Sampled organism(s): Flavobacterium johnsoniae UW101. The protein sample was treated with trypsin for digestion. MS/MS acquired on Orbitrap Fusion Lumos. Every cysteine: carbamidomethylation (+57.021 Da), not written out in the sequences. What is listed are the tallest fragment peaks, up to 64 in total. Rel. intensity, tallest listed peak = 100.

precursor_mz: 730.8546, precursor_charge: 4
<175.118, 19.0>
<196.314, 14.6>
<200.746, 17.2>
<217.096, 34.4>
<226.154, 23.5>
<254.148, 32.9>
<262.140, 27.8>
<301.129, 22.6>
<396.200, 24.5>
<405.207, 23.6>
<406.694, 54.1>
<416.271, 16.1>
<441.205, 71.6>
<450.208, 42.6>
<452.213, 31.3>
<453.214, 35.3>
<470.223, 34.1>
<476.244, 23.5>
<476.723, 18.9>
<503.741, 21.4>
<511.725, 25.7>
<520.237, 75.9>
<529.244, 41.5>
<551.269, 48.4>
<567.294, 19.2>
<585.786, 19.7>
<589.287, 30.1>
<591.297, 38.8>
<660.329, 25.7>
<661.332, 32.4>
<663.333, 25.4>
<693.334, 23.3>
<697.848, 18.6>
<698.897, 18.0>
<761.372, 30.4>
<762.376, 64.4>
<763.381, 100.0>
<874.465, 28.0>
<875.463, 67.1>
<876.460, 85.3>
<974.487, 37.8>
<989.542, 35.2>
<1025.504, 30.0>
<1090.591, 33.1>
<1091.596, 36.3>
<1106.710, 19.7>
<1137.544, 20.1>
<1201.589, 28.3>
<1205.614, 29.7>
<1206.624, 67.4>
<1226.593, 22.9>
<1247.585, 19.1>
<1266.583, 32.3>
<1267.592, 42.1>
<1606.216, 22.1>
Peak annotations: 301.129 -> b2+, 396.200 -> b3-H2O+, 405.207 -> y4+, 406.694 -> b6++, 441.205 -> b7-H2O++, 450.208 -> b7++, 476.244 -> y5+, 476.723 -> b8-H2O++, 520.237 -> b9-H2O++, 529.244 -> b9++, 551.269 -> b4+, 585.786 -> b10++, 697.848 -> y12++, 974.487 -> y9+, 1137.544 -> y10+, 1266.583 -> y11+, 1267.592 -> y11+ 13C
Peptide call: HYLHFNSASLVDAAKEYEQQLANGSK, good
Modified residues: none
Error: -8.8 ppm
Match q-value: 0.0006
Taxon: Flavobacterium johnsoniae
Neutral mass: 2919.389 Da
Residues the ladder does not order: H1-Y2, L3-H4, F5-N6, A8-S9, V11-A14, E18-L21, N23-K26